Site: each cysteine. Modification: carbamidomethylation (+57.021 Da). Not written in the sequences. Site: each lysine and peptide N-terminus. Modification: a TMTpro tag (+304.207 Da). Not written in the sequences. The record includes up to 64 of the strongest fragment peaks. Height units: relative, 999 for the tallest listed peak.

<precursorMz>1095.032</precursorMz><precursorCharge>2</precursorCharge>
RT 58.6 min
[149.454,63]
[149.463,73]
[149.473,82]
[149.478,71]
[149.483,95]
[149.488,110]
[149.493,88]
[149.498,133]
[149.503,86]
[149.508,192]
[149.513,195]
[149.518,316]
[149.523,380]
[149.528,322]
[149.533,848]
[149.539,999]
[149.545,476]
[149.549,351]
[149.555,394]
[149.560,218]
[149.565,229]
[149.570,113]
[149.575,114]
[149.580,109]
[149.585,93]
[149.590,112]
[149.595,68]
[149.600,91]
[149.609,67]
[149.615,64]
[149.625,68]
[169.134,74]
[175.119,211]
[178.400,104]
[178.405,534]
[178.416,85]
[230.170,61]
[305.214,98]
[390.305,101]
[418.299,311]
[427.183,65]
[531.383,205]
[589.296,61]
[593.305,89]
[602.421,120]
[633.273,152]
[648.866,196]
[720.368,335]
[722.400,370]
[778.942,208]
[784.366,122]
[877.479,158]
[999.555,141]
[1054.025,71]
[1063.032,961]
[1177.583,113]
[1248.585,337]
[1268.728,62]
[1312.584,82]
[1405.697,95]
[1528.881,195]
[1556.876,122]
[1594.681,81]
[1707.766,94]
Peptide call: LLACDGNEIDTM[Oxidation]FVDR
Match confidence: very likely, 90%
PTMs: oxidation on M12
Formula: C86[13C]7H150N22[15N]2O32S2
Calculated monoisotopic mass: 2188.0465 Da
Intensity explained: 27%
Bonds covered: 7 of 15
Source protein: Phosphatidylserine lipase ABHD16A (ABHD16A, O95870)
Protein positions: 255-270
Neutral mass: 2188.049 Da
Residues whose order the peaks leave open: C4-D5, G6-E8, I9-D10, T11-D15
Matched peaks:
y1	175.119
cleaved tag	305.214
a1	390.305
b1	418.299
b2	531.383
b3	602.421
y6-CH4SO	720.368
y6	784.366
b5	877.479
prec-CH4SO^2	1063.032
b8	1177.583
y11-CH4SO	1248.585
y11	1312.584
b10	1405.697
y14-CH4SO	1594.681
y15-CH4SO	1707.766

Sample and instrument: Species: Homo sapiens. Peptides were produced with trypsin as the protease. Fragmentation was carried out by HCD, with Orbitrap Fusion Lumos as the instrument.